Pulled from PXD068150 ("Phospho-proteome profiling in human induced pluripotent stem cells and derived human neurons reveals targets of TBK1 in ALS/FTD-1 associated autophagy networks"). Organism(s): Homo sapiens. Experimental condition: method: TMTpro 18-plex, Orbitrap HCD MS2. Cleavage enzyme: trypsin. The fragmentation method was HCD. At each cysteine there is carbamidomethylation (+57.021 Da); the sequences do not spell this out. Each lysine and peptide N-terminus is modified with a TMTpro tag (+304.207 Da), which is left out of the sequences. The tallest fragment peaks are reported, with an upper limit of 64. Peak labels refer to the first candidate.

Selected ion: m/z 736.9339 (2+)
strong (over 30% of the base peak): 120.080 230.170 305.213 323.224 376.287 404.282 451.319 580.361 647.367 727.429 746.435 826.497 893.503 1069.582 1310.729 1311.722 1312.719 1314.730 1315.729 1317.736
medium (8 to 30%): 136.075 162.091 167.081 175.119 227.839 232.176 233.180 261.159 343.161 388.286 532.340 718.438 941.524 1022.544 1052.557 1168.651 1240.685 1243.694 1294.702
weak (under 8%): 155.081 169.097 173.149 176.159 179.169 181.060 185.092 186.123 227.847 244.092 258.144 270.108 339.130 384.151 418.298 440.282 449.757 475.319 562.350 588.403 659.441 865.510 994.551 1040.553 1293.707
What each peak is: 451.319 = y1, 580.361 = y2, 727.429 = y3, 826.497 = y4, 941.524 = y5, 1069.582 = y6, 404.282 = b1, 532.340 = b2, 647.367 = b3, 746.435 = b4, 893.503 = b5, 1022.544 = b6, 562.350 = y2-H2O, 1052.557 = y6-NH3, 376.287 = a1, 718.438 = a4, 865.510 = a5, 994.551 = a6, 244.092 = internal QD, 343.161 = internal QDV, 120.080 = immonium F, 305.213 = cleaved tag
Call: VQDVFEK
Posterior probability: 99%
PTMs: only the fixed ones
Monoisotopic mass: 1471.8532 Da
Mass error: +0.0 ppm
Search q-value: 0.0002
Neutral mass: 1471.853 Da
Residues whose order the peaks leave open: none